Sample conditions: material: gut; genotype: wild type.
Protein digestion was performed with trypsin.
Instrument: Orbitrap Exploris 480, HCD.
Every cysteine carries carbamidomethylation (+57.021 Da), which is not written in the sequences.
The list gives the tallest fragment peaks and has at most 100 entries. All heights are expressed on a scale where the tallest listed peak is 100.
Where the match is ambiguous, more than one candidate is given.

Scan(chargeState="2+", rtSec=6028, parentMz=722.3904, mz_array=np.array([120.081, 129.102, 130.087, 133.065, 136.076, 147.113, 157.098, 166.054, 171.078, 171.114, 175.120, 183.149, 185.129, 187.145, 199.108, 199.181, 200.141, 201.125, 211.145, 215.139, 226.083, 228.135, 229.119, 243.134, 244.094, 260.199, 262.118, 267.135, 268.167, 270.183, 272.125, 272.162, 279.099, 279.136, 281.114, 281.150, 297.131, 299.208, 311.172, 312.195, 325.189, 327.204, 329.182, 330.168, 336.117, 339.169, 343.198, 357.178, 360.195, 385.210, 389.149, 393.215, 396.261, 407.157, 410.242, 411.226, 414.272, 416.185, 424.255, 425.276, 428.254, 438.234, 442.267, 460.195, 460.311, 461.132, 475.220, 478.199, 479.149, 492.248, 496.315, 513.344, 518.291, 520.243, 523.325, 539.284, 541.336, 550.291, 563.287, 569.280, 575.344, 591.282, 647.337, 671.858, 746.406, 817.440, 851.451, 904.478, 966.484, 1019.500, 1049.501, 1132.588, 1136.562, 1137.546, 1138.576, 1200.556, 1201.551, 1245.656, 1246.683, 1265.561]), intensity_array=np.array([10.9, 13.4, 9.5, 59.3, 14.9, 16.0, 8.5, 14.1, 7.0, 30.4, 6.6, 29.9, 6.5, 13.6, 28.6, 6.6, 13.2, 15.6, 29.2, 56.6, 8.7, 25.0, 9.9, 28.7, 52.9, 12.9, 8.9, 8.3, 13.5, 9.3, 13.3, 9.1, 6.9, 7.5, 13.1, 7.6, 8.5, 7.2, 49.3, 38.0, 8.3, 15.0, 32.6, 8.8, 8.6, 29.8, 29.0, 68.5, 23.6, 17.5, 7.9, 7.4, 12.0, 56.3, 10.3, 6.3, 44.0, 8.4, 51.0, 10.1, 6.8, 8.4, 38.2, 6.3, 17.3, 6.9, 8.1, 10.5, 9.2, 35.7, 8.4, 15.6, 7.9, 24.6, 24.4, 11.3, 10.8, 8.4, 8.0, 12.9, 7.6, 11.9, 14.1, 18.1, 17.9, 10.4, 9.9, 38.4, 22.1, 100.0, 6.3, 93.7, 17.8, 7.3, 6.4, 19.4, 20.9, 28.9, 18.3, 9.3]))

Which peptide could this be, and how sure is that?
1. TPILDSAVEETLR, almost certain

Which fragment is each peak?
171.114 is a2, 175.120 is y1, 199.108 is b2, 312.195 is b3, 425.276 is b4, 518.291 is y4, 647.337 is y5, 671.858 is y12 2+, 746.406 is y6, 817.440 is y7, 904.478 is y8, 1019.500 is y9, 1132.588 is y10, 1138.576 is b11-H2O, 1245.656 is y11

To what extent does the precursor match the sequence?
The theoretical m/z is 722.3881, which gives an error of +3.2 ppm.

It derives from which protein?
Cytochrome P450 8B2 (cyp8b1.2, A8KBX6), residues 353 to 365 (other genes whose proteins hold it: 2).

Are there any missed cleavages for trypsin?
No, none.

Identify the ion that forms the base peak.
m/z 1019.500: y9, the last 9 residues (DSAVEETLR), charge 1+.